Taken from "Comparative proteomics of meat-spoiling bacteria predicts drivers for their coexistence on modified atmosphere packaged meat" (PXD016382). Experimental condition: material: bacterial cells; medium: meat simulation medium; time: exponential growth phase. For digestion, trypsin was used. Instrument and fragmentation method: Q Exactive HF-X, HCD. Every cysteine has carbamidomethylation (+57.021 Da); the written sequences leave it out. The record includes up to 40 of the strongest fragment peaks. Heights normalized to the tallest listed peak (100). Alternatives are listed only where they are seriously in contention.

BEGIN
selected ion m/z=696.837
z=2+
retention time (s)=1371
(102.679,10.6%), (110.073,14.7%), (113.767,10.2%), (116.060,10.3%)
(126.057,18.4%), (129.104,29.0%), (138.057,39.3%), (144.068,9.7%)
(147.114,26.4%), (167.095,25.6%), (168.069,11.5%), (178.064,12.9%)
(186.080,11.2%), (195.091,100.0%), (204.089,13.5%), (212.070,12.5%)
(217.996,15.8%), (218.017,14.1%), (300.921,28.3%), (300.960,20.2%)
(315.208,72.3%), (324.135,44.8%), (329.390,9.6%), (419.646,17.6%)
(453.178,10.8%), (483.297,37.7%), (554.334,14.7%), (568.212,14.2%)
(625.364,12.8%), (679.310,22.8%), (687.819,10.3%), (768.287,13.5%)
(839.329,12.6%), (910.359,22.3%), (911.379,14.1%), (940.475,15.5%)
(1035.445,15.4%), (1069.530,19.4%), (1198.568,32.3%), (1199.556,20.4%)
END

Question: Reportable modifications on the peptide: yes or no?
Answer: None.

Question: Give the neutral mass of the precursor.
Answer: 1391.659 Da. Working: subtract the proton mass 1.00728 from the m/z, then multiply by 2.

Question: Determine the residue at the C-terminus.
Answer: Lysine, symbol K.

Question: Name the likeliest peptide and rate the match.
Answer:
1) GHEEDEAAAPAPAK - confident

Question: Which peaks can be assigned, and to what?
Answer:
110.073	Imm-H
129.104	y1-H2O
147.114	y1
167.095	a2
195.091	b2
315.208	y3
324.135	b3
453.178	b4
483.297	y5
554.334	y6
568.212	b5
625.364	y7
687.819	parent-H2O++
768.287	b7
839.329	b8
910.359	b9
940.475	y10
1069.530	y11
1198.568	y12

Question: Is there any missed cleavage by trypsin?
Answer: Count: 0.

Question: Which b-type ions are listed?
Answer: b2, b3, b4, b5, b7, b8 and b9.

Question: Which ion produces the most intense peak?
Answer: m/z 195.091, ion b2, the first 2 residues (GH), charge 1+.